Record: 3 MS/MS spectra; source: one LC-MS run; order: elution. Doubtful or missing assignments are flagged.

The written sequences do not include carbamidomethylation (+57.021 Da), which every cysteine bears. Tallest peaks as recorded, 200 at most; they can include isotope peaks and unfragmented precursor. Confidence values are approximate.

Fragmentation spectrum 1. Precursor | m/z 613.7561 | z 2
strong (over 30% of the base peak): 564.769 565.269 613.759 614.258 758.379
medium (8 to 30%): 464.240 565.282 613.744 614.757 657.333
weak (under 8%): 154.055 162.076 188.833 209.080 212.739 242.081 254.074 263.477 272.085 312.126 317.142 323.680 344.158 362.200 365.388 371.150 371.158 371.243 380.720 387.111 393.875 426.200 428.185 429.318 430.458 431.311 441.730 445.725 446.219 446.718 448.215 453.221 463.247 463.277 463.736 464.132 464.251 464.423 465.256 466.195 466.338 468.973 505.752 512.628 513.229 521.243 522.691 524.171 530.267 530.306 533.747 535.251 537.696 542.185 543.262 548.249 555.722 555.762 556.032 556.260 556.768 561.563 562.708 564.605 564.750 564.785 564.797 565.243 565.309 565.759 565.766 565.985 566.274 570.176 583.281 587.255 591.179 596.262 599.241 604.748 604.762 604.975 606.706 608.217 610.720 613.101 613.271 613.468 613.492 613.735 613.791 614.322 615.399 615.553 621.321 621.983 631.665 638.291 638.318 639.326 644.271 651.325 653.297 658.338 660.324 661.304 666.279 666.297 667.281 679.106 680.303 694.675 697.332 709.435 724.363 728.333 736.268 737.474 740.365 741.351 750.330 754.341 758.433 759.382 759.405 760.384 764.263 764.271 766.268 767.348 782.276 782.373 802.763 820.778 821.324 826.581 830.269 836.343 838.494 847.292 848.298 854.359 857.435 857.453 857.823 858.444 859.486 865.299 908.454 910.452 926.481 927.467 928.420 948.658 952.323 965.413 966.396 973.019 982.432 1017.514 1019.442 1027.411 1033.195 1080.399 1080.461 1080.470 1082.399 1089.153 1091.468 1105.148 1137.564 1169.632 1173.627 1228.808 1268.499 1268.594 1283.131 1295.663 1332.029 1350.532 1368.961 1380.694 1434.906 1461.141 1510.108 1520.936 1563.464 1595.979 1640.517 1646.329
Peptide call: S(+79.97)DSVTGHTSQK
Posterior probability: 80%
Runners-up: SDS(+79.97)VTGHTSQK (confidence 20%)
The site of the modification is ambiguous.
Protein: Dual E2 ubiquitin-conjugating enzyme/E3 ubiquitin-protein ligase BIRC6 (BIRC6, Q9NR09); Position in protein: 488-498
Assigned peaks for the first candidate: y3 (362.200), y4 (463.247), y6 (657.333), y7 (758.379), y8 (857.453), y10++ (530.267), b5 (570.176), b7 (764.263), b8 (865.299), b9 (952.323), b10 (1080.399), y4-NH3 (446.219), y5-NH3 (583.281), y7-H2O (740.365), y7-NH3 (741.351), y9-H2O (926.481), y9-NH3 (927.467), y9-H2O++ (463.736), y10-H2O++ (521.243), b3-H3PO4 (272.085), b4-H3PO4 (371.158), b7-H3PO4 (666.279), b8-H2O (847.292), b9-H3PO4 (854.359), b10-H3PO4 (982.432), a5 (542.185), a7 (736.268), precursor-H3PO4++ (564.769), precursor-H2O++ (604.748), precursor++ (613.759), precursor++ 13C (614.258), precursor++ 13C2 (614.757), y6 13C (658.338), b7-H3PO4 13C (667.281), y7 13C (759.382), y7 13C2 (760.384)

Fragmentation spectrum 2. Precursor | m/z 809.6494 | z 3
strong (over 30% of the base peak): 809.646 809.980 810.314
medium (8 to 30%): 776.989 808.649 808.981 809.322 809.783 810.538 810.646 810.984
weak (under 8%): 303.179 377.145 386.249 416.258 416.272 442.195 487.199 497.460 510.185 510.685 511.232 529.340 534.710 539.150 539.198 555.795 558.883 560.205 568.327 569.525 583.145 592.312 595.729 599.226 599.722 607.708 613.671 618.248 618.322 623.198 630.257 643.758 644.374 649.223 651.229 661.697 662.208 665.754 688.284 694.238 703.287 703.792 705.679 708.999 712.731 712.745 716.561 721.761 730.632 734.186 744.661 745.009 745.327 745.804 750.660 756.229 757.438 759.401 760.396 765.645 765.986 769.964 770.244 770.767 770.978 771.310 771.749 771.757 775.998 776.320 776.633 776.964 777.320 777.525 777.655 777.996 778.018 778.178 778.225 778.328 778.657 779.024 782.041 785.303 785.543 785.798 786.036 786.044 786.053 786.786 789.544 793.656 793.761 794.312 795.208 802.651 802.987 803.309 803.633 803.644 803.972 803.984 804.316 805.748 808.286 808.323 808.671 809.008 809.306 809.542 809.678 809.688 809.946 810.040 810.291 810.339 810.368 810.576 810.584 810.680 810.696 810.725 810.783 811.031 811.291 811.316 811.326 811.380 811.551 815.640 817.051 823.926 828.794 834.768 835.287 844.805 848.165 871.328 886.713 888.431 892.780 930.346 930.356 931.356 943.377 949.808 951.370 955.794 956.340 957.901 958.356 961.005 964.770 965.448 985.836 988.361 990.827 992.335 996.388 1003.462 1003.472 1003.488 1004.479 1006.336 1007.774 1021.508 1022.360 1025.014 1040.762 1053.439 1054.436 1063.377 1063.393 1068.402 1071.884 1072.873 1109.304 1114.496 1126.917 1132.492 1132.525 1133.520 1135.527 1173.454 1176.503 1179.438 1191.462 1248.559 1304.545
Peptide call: RKTS(+79.97)S(+79.97)DDESEEDEDDLLQR
Posterior probability: 25%
Runners-up: RKTSS(+79.97)DDES(+79.97)EEDEDDLLQR (confidence 20%); RKTS(+79.97)SDDES(+79.97)EEDEDDLLQR (confidence 20%); RKT(+79.97)S(+79.97)SDDESEEDEDDLLQR (confidence 10%); none of these (confidence 25%)
The site of the modification is ambiguous.
Assigned peaks for the first candidate: y2 (303.179), y3 (416.258), y4 (529.340), y5 (644.374), y6 (759.401), y7 (888.431), y8 (1003.462), y9 (1132.492), y17++ (1071.884), b3 (386.249), b6 (835.287), b11++ (712.731), b12++ (770.244), b13++ (834.768), b15++ (949.808), b16++ (1006.336), b18++ (1126.917), y9-H2O (1114.496), b9-H3PO4 (1068.402), b9-H3PO4++ (534.710), b10-H3PO4++ (599.226), precursor-H3PO4+++ (776.989), precursor-H2O+++ (803.644), precursor+++ (809.646), precursor-H3PO4+++ 13C (777.320), precursor-H3PO4+++ 13C2 (777.655), precursor-H3PO4+++ 13C3 (777.996), precursor-H2O+++ 13C (803.972), precursor-H2O+++ 13C (803.984), precursor-H2O+++ 13C2 (804.316)

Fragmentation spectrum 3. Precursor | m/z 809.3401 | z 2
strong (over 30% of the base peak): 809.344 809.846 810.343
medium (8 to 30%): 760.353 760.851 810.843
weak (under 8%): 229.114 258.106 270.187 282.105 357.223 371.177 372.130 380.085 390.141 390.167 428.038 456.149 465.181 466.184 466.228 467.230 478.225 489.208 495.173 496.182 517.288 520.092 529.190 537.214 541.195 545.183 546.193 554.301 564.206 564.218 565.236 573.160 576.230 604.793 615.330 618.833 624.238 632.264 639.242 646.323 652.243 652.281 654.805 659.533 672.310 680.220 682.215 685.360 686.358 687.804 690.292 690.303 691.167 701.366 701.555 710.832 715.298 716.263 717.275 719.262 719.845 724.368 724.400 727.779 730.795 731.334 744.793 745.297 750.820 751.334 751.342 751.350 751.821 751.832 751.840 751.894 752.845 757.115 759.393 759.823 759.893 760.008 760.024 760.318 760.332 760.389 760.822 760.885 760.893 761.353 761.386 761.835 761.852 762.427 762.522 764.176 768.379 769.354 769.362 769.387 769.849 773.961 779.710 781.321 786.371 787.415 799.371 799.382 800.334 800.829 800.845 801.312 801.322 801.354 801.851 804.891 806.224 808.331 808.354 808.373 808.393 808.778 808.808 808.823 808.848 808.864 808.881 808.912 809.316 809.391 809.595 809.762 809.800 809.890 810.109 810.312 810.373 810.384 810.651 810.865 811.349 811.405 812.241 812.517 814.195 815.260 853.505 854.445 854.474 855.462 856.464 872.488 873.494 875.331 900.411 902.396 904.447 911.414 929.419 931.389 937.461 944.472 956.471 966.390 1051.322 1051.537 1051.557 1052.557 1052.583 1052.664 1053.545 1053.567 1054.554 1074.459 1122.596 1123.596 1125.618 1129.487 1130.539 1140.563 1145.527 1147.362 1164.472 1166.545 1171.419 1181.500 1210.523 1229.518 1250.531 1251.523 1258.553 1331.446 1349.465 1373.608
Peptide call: RLSS(+79.97)QFENSVY(+79.97)K
Posterior probability: 90%
Runners-up: RLS(+79.97)SQFENSVY(+79.97)K (confidence 10%)
The site of the modification is ambiguous.
Formula: C64H102N18O27P2; Protein: MORC family CW-type zinc finger protein 3 (MORC3, Q14149); Position in protein: 558-569
Assigned peaks for the first candidate: y2 (390.141), y3 (489.208), y5 (690.292), y7 (966.390), b2 (270.187), b3 (357.223), b5 (652.281), b9++ (565.236), y2-H2O (372.130), y6-H2O (801.312), y10-NH3 (1331.446), b5-H3PO4 (554.301), b6-H3PO4 (701.366), b10-H3PO4 (1130.539), b10-H2O (1210.523), b11-NH3++ (727.779), precursor-H3PO4++ (760.353), precursor-H2O++ (800.334), precursor-NH3++ (800.829), internal LSS(+79.97)Q (496.182), precursor-H3PO4++ 13C (760.851), precursor-H3PO4++ 13C2 (761.353), precursor-H3PO4++ 13C3 (761.852)

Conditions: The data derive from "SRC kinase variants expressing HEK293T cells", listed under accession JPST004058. The sample was obtained from Homo sapiens. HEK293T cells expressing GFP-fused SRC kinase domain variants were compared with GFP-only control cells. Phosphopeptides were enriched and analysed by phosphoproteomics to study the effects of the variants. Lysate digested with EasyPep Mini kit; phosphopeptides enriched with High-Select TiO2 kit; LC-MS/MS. Sample conditions: strain: HEK293T; material: cell lysate; extract: TiO2 phosphopeptide enrichment. Cleavage enzyme: trypsin.